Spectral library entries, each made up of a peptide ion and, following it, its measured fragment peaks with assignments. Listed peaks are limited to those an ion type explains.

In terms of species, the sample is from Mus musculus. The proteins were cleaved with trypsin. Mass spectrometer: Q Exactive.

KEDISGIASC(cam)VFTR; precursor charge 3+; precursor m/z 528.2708
120.081 42 immonium F
133.043 12 immonium C(cam)
158.092 9 y1-NH3
175.119 50 y1
258.146 16 b2
276.167 14 y2
341.671 12 y5(2+)
373.175 15 b3
423.234 100 y3
522.306 71 y4
630.311 44 b6
682.334 33 y5
743.390 49 b7
769.365 89 y6
840.404 47 y7
Reliability: 99%